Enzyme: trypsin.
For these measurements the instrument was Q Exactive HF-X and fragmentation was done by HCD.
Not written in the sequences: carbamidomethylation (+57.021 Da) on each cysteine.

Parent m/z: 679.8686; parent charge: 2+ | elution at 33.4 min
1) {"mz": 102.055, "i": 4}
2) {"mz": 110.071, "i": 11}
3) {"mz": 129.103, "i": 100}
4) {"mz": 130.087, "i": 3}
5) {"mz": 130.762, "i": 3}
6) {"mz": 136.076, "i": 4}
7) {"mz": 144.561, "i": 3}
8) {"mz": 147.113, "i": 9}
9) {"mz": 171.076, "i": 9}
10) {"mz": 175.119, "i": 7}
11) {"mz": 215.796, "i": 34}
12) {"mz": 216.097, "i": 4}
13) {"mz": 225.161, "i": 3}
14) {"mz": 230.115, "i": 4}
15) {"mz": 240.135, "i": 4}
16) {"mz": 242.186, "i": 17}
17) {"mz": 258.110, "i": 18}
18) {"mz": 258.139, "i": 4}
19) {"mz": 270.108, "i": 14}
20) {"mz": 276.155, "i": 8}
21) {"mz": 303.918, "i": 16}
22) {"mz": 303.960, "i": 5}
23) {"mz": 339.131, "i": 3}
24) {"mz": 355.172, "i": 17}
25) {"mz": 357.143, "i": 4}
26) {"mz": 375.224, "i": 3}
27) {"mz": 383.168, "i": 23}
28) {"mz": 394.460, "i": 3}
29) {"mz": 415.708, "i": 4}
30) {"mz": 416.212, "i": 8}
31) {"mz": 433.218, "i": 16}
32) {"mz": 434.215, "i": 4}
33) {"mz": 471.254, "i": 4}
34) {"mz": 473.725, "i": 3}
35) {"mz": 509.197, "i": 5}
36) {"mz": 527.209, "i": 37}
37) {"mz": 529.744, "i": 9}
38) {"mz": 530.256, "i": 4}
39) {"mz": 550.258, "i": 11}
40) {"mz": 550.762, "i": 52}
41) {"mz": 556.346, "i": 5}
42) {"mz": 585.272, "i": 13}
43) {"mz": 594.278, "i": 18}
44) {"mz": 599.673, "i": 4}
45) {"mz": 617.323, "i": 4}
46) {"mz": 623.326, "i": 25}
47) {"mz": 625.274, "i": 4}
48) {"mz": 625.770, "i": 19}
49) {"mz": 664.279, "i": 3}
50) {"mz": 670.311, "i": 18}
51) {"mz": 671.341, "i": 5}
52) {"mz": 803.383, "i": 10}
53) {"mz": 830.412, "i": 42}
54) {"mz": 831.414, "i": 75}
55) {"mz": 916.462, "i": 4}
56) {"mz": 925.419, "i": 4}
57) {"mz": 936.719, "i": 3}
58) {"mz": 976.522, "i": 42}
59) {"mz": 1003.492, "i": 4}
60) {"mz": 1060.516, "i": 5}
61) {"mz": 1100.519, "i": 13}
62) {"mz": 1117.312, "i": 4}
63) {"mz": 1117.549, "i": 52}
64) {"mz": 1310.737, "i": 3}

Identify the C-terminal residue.
K (lysine).

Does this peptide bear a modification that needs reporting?
No, there is none to report.

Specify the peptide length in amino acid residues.
It contains 13 residues.

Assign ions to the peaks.
147.113 y1 | 276.155 y2 | 375.224 y3 | 617.323 y5 | 803.383 y7 | 916.462 y8 | 1003.492 y9 | 1060.516 y10 | 1117.549 y11 | 623.326 y12(2+) | 242.186 b2 | 556.346 b6 | 129.103 y1-18 | 130.087 y1-17 | 1100.519 y11-17 | 550.762 y11-17(2+) | 225.161 b2-17 | 671.341 precursor-17(2+) | 102.055 immonium E

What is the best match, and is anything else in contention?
{"LKGGSLGENQVEK": 0.99}

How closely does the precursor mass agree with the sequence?
+1.8 ppm, based on a calculated m/z of 679.8673.

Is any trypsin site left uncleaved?
The number of missed sites is 1: after K2.

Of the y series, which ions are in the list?
y1, y2, y3, y5, y7, y8, y9, y10, y11 and y12.

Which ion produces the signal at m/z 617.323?
The m/z 617.323 peak is y5, meaning the last 5 residues (NQVEK), charge 1+.